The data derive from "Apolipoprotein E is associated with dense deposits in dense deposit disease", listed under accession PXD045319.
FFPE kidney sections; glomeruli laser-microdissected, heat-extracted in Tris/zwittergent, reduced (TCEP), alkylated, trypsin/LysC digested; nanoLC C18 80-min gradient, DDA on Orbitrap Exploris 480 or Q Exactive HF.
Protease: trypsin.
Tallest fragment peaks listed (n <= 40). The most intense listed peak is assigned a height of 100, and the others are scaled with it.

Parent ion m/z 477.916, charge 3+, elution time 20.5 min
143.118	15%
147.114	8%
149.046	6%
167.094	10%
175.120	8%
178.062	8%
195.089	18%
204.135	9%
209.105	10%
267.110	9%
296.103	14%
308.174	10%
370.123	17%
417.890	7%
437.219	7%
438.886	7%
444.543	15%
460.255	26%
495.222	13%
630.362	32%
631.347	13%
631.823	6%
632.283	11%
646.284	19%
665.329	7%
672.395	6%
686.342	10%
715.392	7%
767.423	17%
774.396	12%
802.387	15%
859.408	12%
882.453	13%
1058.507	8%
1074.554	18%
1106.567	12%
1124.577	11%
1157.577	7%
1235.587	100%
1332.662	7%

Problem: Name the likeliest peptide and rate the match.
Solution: VAHEIN[+0.9840]HGIGQAGK
Certainty: firm
Alternative assignments: nothing close

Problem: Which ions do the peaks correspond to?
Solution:
a2 143.12
y1 147.11
y2 204.14
b3 308.17
b4 437.22
y5 460.26
int(HEIN[+0.9840]) 495.22
y7 630.36
b6 665.33
y8 767.42
a7 774.40
b7 802.39
b8 859.41
y9 882.45
y11-H2O 1106.57
y11 1124.58
b11 1157.58
y13 1332.66

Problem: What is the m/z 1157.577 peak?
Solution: m/z 1157.577 is assigned as b11, that is, the first 11 residues (VAHEINHGIGQ), charge 1+.

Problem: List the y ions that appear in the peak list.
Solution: y1, y2, y5, y7, y8, y9, y11 and y13.

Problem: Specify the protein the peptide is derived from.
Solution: Suprabasin (SBSN, Q6UWP8), residues 97 to 110.

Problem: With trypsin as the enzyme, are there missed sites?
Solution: There are none.